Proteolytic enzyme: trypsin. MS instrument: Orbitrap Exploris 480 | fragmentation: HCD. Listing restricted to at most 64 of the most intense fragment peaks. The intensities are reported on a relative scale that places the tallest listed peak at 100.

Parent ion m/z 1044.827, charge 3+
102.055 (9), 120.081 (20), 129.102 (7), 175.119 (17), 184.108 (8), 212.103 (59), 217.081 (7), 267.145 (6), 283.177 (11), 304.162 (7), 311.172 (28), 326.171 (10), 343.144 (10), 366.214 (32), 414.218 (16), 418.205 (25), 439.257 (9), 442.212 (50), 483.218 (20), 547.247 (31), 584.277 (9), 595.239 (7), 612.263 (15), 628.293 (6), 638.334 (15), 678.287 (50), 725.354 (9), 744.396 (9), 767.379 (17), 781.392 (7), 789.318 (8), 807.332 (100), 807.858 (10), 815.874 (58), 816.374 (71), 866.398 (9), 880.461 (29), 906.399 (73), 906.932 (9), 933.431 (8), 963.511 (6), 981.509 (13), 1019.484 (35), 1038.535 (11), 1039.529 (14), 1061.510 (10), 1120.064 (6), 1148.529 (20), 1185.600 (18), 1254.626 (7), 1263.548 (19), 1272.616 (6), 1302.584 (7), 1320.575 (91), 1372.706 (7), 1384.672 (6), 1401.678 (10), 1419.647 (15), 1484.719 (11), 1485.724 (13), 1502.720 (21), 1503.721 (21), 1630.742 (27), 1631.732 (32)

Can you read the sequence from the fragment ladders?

The precursor ion at m/z 1044.827 carries charge 3+, so its neutral mass is 3131.459 Da.

For the y series, read from the C-terminus and start from water plus a proton (19.018):
y1 175.119: +156.101 = R
y2 304.162: +129.043 = E
y3 418.205: +114.043 = N
y4 547.247: +129.042 = E
y5 678.287: +131.040 = M
y6 807.332: +129.045 = E
y7 906.399: +99.067 = V
y8 1019.484: +113.085 = L/I
y9 1148.529: +129.045 = E
y10 1263.548: +115.019 = D
y11 1320.575: +57.027 = G
y12 1419.647: +99.072 = V
y14 1630.742: +211.095 = a gap that may be N + P (this step gives no order)
Subtracting the last y ion from MH+: 1501.72 = unidentified residues

We read the b series from the N-terminus, starting from a proton (1.007):
b(n) 311.172: +310.165 = unidentified residues
b(n) 442.212: +131.040 = M
b(n) 638.334: +196.122 = a gap that may be P + V (this step gives no order)
b(n) 767.379: +129.045 = E
b(n) 880.461: +113.082 = L/I
b(n) 981.509: +101.048 = T
b(n) 1038.535: +57.026 = G
b(n) 1185.600: +147.065 = F
b(n) 1401.678: +216.078 = a gap that may be C + L/I, or D + T, or E + S (this step gives no order)
b(n) 1502.720: +101.042 = T

Together the steps give [310.165]M[196.122]ELTGF[216.078]T[211.095]VGDELVEMENER, with each open stretch written as its mass. L = Leu or Ile.

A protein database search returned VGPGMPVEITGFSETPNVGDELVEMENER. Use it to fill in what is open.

- VGPG: calculated 310.164, observed 310.165
- PV: calculated 196.121, observed 196.122
- SE: calculated 216.075, observed 216.078
- PN: calculated 211.096, observed 211.095
Total: 3131.443 Da calculated, 3131.459 Da from the precursor.

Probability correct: 99%
Peaks accounted for: 175.119 -> y1 | 304.162 -> y2 | 418.205 -> y3 | 547.247 -> y4 | 678.287 -> y5 | 807.332 -> y6 | 906.399 -> y7 | 1019.484 -> y8 | 1148.529 -> y9 | 1263.548 -> y10 | 1320.575 -> y11 | 1419.647 -> y12 | 1630.742 -> y14 | 815.874 -> y14(2+) | 866.398 -> y15(2+) | 311.172 -> b4 | 442.212 -> b5 | 638.334 -> b7 | 767.379 -> b8 | 880.461 -> b9 | 981.509 -> b10 | 1038.535 -> b11 | 1185.600 -> b12 | 1401.678 -> b14 | 1502.720 -> b15 | 789.318 -> y6-H2O | 1254.626 -> b13-H2O | 1484.719 -> b15-H2O | 129.102 -> a2 | 283.177 -> a4 | 414.218 -> a5 | 184.108 -> int PN-CO | 212.103 -> int PN | 217.081 -> int SE | 326.171 -> int PVE | 343.144 -> int GPGM | 439.257 -> int PVEI | 483.218 -> int PNVGD | 612.263 -> int PNVGDE | 102.055 -> E immonium | 120.081 -> F immonium | 816.374 -> y14(2+) 13C | 1485.724 -> b15-H2O 13C | 1503.721 -> b15 13C | 1631.732 -> y14 13C